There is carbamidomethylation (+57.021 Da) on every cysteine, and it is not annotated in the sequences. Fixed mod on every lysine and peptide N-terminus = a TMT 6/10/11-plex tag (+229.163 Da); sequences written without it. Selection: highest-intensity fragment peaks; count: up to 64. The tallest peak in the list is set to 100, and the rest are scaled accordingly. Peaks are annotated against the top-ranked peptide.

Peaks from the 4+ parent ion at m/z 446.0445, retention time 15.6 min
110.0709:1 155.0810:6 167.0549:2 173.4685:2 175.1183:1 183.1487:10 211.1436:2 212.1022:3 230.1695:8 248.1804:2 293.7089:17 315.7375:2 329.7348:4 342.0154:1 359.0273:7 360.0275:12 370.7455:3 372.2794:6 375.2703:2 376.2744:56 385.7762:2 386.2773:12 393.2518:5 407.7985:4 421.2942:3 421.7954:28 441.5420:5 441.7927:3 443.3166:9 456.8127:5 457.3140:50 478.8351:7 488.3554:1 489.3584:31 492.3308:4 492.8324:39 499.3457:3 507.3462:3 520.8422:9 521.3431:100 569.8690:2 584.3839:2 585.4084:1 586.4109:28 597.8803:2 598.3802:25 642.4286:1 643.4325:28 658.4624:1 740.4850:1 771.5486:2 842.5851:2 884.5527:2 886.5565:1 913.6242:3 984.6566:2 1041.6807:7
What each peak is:
- GP internal, 155.0810
- PI-CO internal, 183.1487
- PI internal, 211.1436
- GPG internal, 212.1022
- whole tag, 230.1695
- y3^2, 293.7089
- b2^2, 329.7348
- y5^2, 370.7455
- y1, 376.2744
- b3^2, 386.2773
- b4^2, 421.7954
- prec-H2O^4, 441.5420
- prec-NH3^4, 441.7927
- b5^2, 457.3140
- y2, 489.3584
- b6^2, 492.8324
- b7^2, 521.3431
- b8^2, 569.8690
- y3, 586.4109
- b9^2, 598.3802
- y4, 643.4325
- b2, 658.4624
- y5, 740.4850
- b3, 771.5486
- b4, 842.5851
- b5, 913.6242
- b6, 984.6566
- b7, 1041.6807
Rank 1: KAIAAAGPGPIK (0.99)
Modifications: only the fixed ones
Matched intensity: 82%
Bond coverage: 10 of 11
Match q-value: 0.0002

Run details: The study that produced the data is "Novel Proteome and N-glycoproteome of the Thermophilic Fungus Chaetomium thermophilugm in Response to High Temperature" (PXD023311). The sample analysed here came from Thermochaetoides thermophila. Recorded for this sample: strain: CGMCC 3.17990; material: mycelium; medium: CCM medium; time: 3 days growth; temperature: 30, 50 and 55 °C mixed in one TMT set; fraction: 14. Enzyme used for proteolysis: trypsin. MS2 spectra: HCD, acquired on Q Exactive Plus.